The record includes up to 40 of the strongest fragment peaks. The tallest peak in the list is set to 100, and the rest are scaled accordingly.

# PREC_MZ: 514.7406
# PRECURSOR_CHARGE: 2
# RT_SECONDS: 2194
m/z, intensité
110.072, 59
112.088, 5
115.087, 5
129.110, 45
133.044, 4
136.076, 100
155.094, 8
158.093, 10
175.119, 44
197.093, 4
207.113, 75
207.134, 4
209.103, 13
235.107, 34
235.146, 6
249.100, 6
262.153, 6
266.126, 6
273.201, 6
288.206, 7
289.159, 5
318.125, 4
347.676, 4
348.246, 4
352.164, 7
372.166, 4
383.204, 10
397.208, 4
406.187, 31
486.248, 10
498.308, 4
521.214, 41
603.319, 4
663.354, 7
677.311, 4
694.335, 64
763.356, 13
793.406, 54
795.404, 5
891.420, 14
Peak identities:
- 110.072: H immonium
- 112.088: R-NH3 immonium
- 133.044: C(cam) immonium
- 158.093: y1-NH3
- 175.119: y1
- 249.100: b2-NH3
- 266.126: b2
- 603.319: y4
- 763.356: y5
- 891.420: y6
ID: HQC[+57.0215]EIWR (confidence 0.98)
Modified residues: carbamidomethylation on C3
Precursor mass error: +0.8 ppm
Protein: Platelet-activating factor acetylhydrolase IB subunit alpha1 (PAFAH1B3, Q15102)
Species: Homo sapiens
Neutral mass: 1027.467 Da
Termini: one end was not made by the enzyme
Order not fixed by the main ion series: E4-W6

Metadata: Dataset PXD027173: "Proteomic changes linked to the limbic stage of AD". Sample organism: Homo sapiens. Conditions of this sample: material: brain tissue, entorhinal cortex; clinical group: Alzheimer's disease (Braak stage III-IV); extract: NAS-d3 chemical acetylation, unenriched peptides (global proteome and acetylome). For digestion, trypsin was used. Spectra from Q Exactive HF, fragmentation method HCD.